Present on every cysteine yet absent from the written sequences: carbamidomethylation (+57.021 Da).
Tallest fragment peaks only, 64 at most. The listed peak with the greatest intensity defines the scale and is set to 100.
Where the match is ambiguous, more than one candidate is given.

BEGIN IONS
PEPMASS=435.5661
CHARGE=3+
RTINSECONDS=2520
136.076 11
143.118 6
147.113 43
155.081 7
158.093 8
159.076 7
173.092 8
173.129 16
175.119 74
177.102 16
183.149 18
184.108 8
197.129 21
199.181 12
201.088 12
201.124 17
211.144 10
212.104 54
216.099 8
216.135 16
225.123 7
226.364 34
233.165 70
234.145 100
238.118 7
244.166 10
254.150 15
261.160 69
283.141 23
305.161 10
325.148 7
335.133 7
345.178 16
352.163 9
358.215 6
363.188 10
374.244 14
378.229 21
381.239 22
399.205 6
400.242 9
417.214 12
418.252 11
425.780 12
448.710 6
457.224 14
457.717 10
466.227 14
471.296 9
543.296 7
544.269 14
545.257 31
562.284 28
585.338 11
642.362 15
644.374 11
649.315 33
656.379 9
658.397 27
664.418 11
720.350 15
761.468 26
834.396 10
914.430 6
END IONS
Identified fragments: [(147.11, "y1"), (234.15, "y2"), (363.19, "y3"), (562.28, "y5"), (649.32, "y6"), (720.35, "y7"), (834.40, "y8"), (466.23, "y9^2+"), (261.16, "b2"), (374.24, "b3"), (471.30, "b4"), (585.34, "b5"), (656.38, "b6"), (216.14, "y2-18"), (345.18, "y3-18"), (173.09, "y3-18^2+"), (544.27, "y5-18"), (545.26, "y5-17"), (352.16, "y7-17^2+"), (914.43, "y9-17"), (457.22, "y9-18^2+"), (457.72, "y9-17^2+"), (233.17, "a2"), (159.08, "internal-AS"), (183.15, "internal-IP-28"), (184.11, "internal-PN-28"), (201.09, "internal-AE"), (211.14, "internal-IP"), (212.10, "internal-PN"), (216.10, "internal-SQ"), (283.14, "internal-PNA")]
Leading candidate: FLIPNASQAESK
Certainty: firm
Runners-up: none
Elemental formula: C58H93N15O19
Monoisotopic mass: 1303.6772 Da
Share of listed intensity explained: 59%
Backbone bonds with an ion: 9 of 11
From protein: 14-3-3 protein zeta/delta (YWHAZ, P63104)
Position in protein: 104-115
Taxon: Homo sapiens
Stretches of unproven order: F1-L2, Q8-A9

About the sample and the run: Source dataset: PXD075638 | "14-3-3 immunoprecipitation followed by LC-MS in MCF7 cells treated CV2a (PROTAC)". Sample: Homo sapiens. Sample details: strain: MCF7; material: cells; extract: pan-14-3-3 immunoprecipitation. Proteolytic enzyme: trypsin. Instrument: Orbitrap Exploris 480; fragmentation: HCD.